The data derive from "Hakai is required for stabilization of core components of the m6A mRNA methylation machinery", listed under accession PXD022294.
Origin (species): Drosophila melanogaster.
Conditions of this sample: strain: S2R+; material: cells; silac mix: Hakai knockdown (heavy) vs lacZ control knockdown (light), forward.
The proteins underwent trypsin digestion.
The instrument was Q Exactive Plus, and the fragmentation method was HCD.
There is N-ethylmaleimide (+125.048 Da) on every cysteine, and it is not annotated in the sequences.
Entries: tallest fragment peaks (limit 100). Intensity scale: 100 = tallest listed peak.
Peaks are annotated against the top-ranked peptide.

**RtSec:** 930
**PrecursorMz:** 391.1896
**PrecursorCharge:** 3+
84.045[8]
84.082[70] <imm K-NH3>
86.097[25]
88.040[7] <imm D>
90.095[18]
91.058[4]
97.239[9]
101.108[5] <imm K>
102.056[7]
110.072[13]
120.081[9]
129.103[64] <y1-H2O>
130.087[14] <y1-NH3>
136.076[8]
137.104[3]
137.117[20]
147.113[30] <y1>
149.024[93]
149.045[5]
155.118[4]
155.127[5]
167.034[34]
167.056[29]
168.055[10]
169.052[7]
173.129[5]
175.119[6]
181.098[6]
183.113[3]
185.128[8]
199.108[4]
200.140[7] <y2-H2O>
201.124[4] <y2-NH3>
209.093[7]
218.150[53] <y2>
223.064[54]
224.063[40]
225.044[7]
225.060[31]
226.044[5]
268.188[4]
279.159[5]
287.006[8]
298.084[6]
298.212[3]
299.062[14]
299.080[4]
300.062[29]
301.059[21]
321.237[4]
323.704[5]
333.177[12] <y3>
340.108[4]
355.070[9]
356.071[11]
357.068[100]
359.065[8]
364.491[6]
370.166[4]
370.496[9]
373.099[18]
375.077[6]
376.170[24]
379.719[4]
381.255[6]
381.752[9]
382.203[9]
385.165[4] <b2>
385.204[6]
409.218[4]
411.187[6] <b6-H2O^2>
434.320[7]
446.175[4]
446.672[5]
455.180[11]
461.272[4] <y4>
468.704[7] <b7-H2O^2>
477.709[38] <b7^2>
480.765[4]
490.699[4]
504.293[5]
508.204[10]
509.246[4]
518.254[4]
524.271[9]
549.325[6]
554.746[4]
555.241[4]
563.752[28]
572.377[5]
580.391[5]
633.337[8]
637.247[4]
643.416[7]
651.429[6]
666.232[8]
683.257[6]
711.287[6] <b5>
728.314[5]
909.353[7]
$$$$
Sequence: CRPNDKDAK, strong, 90%
Mods: only the fixed ones
Molecular formula: C47H78N16O17S
Matched intensity: 25%
Bond coverage: 5 of 8
Source protein: protein-serine/threonine phosphatase (PpD3, Q9VH81)
Protein's organism: Drosophila melanogaster
Observed mass: 1170.547 Da